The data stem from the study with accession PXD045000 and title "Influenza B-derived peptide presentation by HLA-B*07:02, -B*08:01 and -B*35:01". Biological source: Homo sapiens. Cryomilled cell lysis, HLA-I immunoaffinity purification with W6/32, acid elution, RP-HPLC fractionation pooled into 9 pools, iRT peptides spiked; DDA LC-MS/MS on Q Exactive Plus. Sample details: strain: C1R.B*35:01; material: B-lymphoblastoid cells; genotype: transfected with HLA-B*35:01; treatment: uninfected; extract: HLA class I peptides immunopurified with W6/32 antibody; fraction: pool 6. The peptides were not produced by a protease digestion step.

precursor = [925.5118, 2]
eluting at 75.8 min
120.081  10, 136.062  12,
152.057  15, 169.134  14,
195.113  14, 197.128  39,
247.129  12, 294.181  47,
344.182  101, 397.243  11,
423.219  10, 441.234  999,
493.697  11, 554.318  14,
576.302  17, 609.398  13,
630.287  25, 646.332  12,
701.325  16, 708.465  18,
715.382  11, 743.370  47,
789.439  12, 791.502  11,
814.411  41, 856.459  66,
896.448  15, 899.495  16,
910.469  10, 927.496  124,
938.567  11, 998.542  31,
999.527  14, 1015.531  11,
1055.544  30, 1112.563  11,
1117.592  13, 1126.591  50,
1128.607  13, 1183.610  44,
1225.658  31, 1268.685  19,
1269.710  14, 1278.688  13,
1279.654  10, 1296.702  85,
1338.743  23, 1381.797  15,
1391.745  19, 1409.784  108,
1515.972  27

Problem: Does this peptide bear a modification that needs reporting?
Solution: No modification to report.

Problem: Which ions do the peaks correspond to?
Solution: y2 = 247.129, y3 = 344.182, y4 = 441.234, y5 = 554.318, b7 = 701.325, b8 = 814.411, b9 = 927.496, b10 = 998.542, b11 = 1126.591, b12 = 1183.610, b13 = 1296.702, b14 = 1409.784, y4-H2O = 423.219, b9-NH3 = 910.469, b13-H2O = 1278.688, a9 = 899.495, internal PV-CO = 169.134, internal PP = 195.113, internal PV = 197.128, internal PPV = 294.181, internal PPSYGQ = 630.287

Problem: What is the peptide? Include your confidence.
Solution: {"APPSYGQLIAQGLIPPVE": 0.99}

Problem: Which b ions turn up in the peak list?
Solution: b7, b8, b9, b10, b11, b12, b13 and b14.

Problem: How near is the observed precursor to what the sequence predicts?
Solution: Calculation gives m/z 925.5066, hence an error of +5.7 ppm.

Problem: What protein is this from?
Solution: Low-density lipoprotein receptor-related protein 3 (LRP3, O75074), residues 549 to 566; it is shared, with other genes numbering 1.